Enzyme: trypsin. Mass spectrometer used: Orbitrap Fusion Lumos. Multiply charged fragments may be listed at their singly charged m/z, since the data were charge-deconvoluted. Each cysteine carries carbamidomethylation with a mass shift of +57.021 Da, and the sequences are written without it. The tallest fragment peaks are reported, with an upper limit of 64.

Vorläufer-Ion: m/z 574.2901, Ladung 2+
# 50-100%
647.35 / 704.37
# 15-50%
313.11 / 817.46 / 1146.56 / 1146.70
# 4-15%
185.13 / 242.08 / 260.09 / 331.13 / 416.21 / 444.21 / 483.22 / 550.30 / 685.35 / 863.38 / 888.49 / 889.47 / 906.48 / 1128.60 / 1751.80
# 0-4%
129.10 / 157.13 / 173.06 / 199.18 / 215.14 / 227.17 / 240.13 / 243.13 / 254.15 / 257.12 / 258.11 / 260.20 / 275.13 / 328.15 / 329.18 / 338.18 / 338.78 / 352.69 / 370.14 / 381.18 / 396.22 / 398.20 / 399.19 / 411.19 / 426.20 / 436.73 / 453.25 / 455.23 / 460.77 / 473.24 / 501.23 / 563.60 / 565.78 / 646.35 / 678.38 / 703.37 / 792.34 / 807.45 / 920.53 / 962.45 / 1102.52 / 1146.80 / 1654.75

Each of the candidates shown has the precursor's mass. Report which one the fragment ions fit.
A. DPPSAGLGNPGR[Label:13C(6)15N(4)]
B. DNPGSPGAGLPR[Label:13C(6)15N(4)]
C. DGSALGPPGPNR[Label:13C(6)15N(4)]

DGSALGPPGPNR[Label:13C(6)15N(4)], listed as C. Matched b and y ions by option: 2 for A, 1 for B and 14 for C.

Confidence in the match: very high
Fragment matches: y7 (704.37) | y6 (647.35) | y8 (817.46) | b4-18 (313.11) | b4 (331.13) | b3-18 (242.08) | b3 (260.09) | y5 (550.30) | b6-18 (483.22) | a5 (416.21) | y9 (888.49) | y1 (185.13) | b5 (444.21) | b5-18 (426.20) | b6 (501.23) | a6 (473.24) | y4 (453.25) | b2 (173.06) | GSAL internal (329.18) | prec-17^2 (565.78) | y3 (396.22) | y7^2 (352.69)